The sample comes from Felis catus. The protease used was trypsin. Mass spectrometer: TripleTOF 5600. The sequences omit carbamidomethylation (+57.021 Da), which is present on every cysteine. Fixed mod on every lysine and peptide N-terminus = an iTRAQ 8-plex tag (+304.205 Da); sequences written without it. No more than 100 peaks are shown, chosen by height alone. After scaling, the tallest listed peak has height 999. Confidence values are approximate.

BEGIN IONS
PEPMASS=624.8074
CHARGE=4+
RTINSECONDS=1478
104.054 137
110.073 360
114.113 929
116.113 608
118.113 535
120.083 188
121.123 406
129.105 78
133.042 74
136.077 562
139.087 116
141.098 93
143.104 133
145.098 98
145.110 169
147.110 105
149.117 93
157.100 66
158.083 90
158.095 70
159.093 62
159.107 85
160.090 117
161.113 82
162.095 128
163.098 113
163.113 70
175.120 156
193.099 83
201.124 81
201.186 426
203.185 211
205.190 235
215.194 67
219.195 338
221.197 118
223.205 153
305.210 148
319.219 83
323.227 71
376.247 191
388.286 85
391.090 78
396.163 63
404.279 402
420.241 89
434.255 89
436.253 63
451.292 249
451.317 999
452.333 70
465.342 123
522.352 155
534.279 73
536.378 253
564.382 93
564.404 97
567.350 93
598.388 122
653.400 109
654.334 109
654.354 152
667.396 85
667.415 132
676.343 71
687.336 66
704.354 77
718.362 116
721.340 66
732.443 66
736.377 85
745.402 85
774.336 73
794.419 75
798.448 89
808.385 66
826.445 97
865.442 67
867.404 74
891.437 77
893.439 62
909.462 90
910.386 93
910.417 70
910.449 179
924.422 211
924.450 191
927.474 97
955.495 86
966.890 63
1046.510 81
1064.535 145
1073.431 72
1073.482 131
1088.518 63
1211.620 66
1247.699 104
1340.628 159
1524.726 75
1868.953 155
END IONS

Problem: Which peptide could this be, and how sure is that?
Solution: AYDATTHFETTCDDIK
Chance of being right: 0.99

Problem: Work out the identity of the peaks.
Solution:
| m/z | ion |
|---|---|
| 110.073 | H immonium |
| 114.113 | reporter ion |
| 116.113 | reporter ion |
| 118.113 | reporter ion |
| 121.123 | reporter ion |
| 133.042 | C(cam) immonium |
| 136.077 | Y immonium |
| 305.210 | intact tag |
| 376.247 | b1 |
| 391.090 | internal CDD |
| 451.317 | y1 |
| 564.404 | y2 |
| 654.334 | b3 |
| 721.340 | b10^2 |
| 909.462 | b6-H2O |
| 927.474 | b6 |
| 1046.510 | b7-H2O |
| 1064.535 | b7 |
| 1211.620 | b8 |
| 1340.628 | b9 |
| 1524.726 | b11-H2O |